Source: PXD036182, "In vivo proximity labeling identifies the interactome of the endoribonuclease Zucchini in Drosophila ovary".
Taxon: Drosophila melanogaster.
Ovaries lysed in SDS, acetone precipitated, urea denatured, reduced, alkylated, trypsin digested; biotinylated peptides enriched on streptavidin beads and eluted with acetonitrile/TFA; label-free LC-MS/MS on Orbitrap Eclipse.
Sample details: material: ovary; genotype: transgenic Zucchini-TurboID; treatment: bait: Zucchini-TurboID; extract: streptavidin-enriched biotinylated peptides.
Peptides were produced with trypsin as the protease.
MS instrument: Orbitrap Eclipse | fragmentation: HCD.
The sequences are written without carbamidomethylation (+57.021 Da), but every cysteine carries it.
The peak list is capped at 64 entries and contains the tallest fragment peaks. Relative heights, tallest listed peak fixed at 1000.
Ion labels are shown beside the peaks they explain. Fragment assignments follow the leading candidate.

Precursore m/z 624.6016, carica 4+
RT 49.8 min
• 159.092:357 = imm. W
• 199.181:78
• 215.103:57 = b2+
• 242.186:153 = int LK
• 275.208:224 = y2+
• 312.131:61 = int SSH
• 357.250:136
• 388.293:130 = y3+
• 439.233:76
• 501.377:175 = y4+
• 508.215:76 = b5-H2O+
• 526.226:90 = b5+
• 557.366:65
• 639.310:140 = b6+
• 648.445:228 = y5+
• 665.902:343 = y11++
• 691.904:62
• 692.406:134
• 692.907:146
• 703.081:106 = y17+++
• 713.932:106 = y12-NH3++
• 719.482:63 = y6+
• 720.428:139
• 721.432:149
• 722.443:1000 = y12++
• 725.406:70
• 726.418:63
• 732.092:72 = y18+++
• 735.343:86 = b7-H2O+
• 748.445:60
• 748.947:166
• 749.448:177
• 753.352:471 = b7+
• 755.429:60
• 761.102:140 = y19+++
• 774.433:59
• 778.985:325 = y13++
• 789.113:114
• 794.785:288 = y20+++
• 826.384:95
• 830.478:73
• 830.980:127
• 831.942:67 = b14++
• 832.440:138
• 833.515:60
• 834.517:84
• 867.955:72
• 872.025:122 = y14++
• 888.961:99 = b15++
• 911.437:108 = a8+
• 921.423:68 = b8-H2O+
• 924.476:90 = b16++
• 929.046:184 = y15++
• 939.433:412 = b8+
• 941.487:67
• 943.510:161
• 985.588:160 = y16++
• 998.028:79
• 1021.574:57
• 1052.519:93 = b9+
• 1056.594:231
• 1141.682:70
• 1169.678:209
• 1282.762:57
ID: [+42.0106]-ATSSHLNWLIIRNNNAFLLKK
Conf.: confident, 99%
Modifications: acetylation on the N-terminus; Formula: C114H183N33O30; Calculated mass: 2494.3809 Da; Cleavages seen: 16 of 20